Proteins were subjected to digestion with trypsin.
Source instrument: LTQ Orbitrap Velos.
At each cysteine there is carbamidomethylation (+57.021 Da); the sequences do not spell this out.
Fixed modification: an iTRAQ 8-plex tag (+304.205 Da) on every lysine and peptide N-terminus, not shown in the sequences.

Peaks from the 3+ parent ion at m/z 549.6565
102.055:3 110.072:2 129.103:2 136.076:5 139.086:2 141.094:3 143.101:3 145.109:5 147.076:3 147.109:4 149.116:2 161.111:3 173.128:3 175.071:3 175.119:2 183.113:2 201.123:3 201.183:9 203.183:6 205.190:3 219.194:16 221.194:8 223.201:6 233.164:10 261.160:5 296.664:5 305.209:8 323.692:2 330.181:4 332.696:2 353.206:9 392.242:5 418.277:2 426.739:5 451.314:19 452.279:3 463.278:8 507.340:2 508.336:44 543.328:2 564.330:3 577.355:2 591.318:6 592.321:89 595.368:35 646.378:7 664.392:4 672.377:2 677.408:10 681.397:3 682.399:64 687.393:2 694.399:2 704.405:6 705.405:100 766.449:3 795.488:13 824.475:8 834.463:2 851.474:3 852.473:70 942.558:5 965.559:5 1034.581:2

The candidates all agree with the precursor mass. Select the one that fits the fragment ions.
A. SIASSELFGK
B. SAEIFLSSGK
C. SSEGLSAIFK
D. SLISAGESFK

B

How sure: 0.99
What each peak is: [(705.405, "b4"), (592.321, "b3"), (852.473, "b5"), (682.399, "y4"), (508.336, "y2"), (595.368, "y3"), (451.314, "y1"), (795.488, "y5"), (677.408, "a4"), (233.164, "internal IF-CO"), (305.209, "intact tag"), (463.278, "b2"), (824.475, "a5"), (392.242, "b1"), (965.559, "b6"), (261.160, "internal IF"), (942.558, "y6"), (664.392, "y4-H2O"), (564.330, "a3"), (102.055, "E immonium"), (147.076, "internal SS-CO"), (175.071, "internal SS"), (201.123, "internal LS"), (173.128, "internal LS-CO"), (332.696, "y4-H2O++"), (1034.581, "b7-H2O"), (687.393, "b4-H2O"), (183.113, "internal LS-H2O"), (577.355, "y3-H2O"), (834.463, "b5-H2O")]